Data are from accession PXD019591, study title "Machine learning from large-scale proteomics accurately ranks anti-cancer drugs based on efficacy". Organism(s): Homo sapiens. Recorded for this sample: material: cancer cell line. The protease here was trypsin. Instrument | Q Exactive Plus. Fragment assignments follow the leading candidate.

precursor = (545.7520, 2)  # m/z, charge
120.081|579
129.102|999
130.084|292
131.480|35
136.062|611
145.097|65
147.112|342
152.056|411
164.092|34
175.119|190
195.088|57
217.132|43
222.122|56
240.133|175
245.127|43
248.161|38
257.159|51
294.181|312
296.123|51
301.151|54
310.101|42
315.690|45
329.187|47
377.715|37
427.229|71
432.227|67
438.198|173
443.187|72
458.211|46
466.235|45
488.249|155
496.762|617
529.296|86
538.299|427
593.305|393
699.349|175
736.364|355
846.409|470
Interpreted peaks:
| m/z | ion |
|---|---|
| 147.11 | y1+ |
| 294.18 | y2+ |
| 538.30 | y4+ |
| 257.16 | b2+ |
| 129.10 | y1-H2O+ |
| 130.08 | y1-NH3+ |
| 736.36 | y6-H3PO4+ |
| 240.13 | b2-NH3+ |
| 699.35 | b6-H3PO4+ |
| 846.41 | b7-H3PO4+ |
| 496.76 | precursor-H3PO4++ |
| 217.13 | int(PF-CO) |
| 245.13 | int(PF) |
| 120.08 | imm(F) |
Proposed peptide: KQS(+79.97)EPFFK
Posterior probability: 0.98
Close rivals: nothing close
Modified residues: phosphorylation on S3; Calculated monoisotopic mass: 1089.4896 Da; Intensity explained: 63%; Backbone bonds with an ion: 4 of 7; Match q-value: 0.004; Species: Homo sapiens; Measured neutral mass: 1089.489 Da; Order not fixed by the main ion series: K1-Q2, S3-E4, P5-F6